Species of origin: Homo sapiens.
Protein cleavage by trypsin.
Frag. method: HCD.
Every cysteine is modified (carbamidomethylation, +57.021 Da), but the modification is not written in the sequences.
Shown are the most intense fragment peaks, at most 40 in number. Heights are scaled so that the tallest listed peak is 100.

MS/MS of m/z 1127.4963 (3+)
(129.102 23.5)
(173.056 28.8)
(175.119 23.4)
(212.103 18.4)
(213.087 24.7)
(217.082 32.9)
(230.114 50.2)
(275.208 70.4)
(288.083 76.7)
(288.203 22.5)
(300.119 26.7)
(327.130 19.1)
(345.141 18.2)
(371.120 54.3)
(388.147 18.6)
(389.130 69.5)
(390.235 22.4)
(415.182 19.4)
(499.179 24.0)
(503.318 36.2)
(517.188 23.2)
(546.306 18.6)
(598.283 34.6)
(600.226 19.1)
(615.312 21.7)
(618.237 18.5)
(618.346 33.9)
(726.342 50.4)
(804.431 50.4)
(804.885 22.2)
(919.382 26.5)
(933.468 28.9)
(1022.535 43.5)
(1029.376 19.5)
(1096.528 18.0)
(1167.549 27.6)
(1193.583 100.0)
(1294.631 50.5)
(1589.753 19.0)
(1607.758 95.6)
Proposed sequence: DGDTQTDAGGEPDSLGQQPTDTPYEWDLDKK isolated at M+1 (prob. 80%)
Neutral mass: 3379.467 Da (M+1 peak)
Fragment assignments: 129.102 (y1-H2O+), 173.056 (b2+), 212.103 (int TQ-H2O), 213.087 (int PD), 217.082 (int DT), 230.114 (int TQ), 275.208 (y2+), 288.083 (b3+), 300.119 (int PDS), 327.130 (int DTQ-H2O), 345.141 (int DTQ), 371.120 (b4-H2O+), 389.130 (b4+), 390.235 (y3+), 415.182 (int PTDT), 499.179 (b5-H2O+), 503.318 (y4+), 517.188 (b5+), 598.283 (int PDSLGQ), 600.226 (b6-H2O+), 618.237 (b6+), 618.346 (y5+), 804.431 (y6+), 933.468 (y7+), 1029.376 (b11-H2O+), 1096.528 (y8+), 1193.583 (y9+), 1294.631 (y10+), 1589.753 (y13-H2O+), 1607.758 (y13+)